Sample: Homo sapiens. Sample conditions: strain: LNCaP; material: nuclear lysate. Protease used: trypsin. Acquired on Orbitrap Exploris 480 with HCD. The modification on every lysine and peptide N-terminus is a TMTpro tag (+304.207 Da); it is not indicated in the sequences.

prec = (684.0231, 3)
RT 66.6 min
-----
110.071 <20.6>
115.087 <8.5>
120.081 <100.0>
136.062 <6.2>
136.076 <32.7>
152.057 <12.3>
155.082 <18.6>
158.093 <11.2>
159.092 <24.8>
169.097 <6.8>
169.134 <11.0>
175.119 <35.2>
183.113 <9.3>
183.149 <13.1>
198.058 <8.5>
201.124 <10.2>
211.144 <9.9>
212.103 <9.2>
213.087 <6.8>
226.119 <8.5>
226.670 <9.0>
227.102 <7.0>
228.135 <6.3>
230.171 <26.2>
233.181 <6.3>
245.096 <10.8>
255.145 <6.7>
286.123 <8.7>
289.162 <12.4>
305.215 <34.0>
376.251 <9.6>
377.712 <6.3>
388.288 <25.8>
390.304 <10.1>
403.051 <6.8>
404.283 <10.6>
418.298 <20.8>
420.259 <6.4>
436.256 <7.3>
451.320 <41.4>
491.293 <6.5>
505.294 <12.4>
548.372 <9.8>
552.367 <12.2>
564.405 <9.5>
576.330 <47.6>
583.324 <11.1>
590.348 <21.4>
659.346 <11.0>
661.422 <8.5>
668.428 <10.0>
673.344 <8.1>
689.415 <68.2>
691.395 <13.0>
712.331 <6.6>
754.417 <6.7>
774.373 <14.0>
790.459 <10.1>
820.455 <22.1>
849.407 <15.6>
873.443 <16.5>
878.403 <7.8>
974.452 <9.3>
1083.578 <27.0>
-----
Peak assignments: 689.415 b4 | 576.330 b3 | 175.119 y1 | 305.215 cleaved tag | 1083.578 y9 | 820.455 b5 | 873.443 y7 | 774.373 y6 | 505.294 b2 | 289.162 y2 | 158.093 y1-17 | 659.346 y5 | 376.251 b1 | 661.422 a4
Putative peptide: AEALMM(+15.99)PLVDQLENR (98%)
Theoretical neutral mass: 2049.0559 Da
Precursor mass error: -4.1 ppm
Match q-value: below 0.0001
Neutral mass: 2049.047 Da
Residues whose order the peaks leave open: P7-L8, Q11-E13